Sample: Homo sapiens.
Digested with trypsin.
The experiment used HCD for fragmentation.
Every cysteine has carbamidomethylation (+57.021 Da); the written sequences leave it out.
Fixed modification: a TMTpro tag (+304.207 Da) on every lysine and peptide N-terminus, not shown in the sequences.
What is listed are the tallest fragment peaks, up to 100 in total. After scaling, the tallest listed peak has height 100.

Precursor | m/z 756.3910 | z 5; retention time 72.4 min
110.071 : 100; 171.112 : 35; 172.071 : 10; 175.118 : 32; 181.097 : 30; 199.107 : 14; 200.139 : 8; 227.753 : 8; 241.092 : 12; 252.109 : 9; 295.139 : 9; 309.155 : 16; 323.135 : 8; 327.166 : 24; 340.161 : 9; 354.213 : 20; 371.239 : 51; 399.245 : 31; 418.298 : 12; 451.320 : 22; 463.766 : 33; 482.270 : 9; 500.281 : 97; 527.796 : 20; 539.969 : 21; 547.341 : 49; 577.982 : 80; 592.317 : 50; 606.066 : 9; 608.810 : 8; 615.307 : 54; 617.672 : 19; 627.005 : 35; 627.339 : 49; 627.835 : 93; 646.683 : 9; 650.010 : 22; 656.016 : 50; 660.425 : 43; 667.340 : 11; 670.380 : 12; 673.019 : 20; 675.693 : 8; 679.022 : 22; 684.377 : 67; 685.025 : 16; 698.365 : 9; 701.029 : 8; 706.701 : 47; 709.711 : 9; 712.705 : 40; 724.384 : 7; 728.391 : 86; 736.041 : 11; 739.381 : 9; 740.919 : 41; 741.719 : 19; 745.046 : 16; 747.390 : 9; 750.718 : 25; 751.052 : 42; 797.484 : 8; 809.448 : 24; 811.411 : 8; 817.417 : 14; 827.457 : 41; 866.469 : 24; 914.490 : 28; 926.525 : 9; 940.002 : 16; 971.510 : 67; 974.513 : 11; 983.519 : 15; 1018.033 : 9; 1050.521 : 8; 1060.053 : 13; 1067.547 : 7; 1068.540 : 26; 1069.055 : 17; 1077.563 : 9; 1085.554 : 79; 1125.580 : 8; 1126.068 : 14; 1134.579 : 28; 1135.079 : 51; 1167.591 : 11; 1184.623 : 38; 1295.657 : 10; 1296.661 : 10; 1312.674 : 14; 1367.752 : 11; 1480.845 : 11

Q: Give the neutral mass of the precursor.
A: The value is 3776.919 Da, the product of (m/z − 1.00728) and 5.

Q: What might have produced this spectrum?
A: IEIHEQEAILHNFSSTNPTQVNGSVIDEPVR
Probability correct: 99%

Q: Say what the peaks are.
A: 175.118: y1 | 371.239: y3 | 500.281: y4 | 615.307: y5 | 728.391: y6 | 827.457: y7 | 914.490: y8 | 971.510: y9 | 1085.554: y10 | 1184.623: y11 | 1312.674: y12 | 418.298: b1 | 547.341: b2 | 660.425: b3 | 797.484: b4 | 399.245: b4^2 | 926.525: b5 | 463.766: b5^2 | 527.796: b6^2 | 592.317: b7^2 | 627.835: b8^2 | 1367.752: b9 | 684.377: b9^2 | 740.919: b10^2 | 809.448: b11^2 | 539.969: b11^3 | 866.469: b12^2 | 577.982: b12^3 | 940.002: b13^2 | 627.005: b13^3 | 983.519: b14^2 | 656.016: b14^3 | 685.025: b15^3 | 1077.563: b16^2 | 1134.579: b17^2 | 354.213: y3-NH3 | 482.270: y4-H2O | 1067.547: y10-H2O | 1167.591: y11-NH3 | 1295.657: y12-NH3 | 698.365: y13-H2O^2 | 974.513: b14-H2O^2 | 1018.033: b15-H2O^2 | 1069.055: b16-NH3^2 | 1125.580: b17-H2O^2 | 1126.068: b17-NH3^2 | 171.112: internal PT-CO | 172.071: internal NG | 181.097: internal PT-H2O | 199.107: internal PT | 252.109: internal HN | 309.155: internal PTQ-H2O | 327.166: internal PTQ | 110.071: Imm-H | 627.339: b13^3 M+1 | 1135.079: b17^2 M+1 | 1296.661: y12-NH3 M+1

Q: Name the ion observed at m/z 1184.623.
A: At m/z 1184.623 the ion is y11, which denotes the last 11 residues (VNGSVIDEPVR), charge 1+.

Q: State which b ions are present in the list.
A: b1, b2, b3, b4, b5, b6, b7, b8, b9, b10, b11, b12, b13, b14, b15, b16 and b17.

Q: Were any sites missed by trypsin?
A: It has none.

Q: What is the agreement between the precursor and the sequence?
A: Calc. m/z 756.3932, error -2.9 ppm.